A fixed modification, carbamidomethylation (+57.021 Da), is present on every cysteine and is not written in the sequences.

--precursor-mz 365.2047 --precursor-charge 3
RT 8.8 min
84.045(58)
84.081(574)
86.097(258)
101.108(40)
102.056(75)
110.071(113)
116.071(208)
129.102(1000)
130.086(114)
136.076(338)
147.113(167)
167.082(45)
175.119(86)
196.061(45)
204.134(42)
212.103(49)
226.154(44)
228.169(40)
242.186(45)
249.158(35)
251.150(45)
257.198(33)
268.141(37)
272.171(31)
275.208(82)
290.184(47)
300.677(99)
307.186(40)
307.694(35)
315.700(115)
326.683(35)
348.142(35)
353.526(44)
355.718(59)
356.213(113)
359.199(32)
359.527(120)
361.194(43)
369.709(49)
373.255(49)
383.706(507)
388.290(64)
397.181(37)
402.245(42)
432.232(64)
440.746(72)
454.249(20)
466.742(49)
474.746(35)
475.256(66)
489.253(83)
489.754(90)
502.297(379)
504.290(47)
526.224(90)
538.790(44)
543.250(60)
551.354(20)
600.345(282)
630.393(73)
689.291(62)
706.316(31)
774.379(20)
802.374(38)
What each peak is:
mz,ion
129.10,y_1-H2O
84.08,immonium K-NH3
136.08,immonium Y
86.10,immonium L/I
147.11,y_1
359.53,prec-NH3+++
130.09,y_1-NH3
526.22,b_4-NH3
275.21,y_2
102.06,immonium E
388.29,y_3
689.29,b_5-NH3
543.25,b_4
84.05,immonium E-H2O
101.11,immonium K
802.37,b_6-NH3
268.14,b_2-NH3
397.18,b_3-NH3
257.20,y_2-H2O
359.20,prec-H2O+++
706.32,b_5
551.35,y_4
Candidate: QREEYIKK
Confidence: 0.99
Close rivals: none close
PTMs: none
Formula: C48H80N14O15
Calculated mass: 1092.5928 Da
Intensity explained: 49%
Cleavages seen: 4 of 7
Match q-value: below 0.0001
Observed mass: 1092.592 Da
Order not shown by the fragments: Q1-E4

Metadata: Biological source: Nasonia vitripennis. The peptides result from digestion with trypsin. These spectra were measured on Q Exactive HF.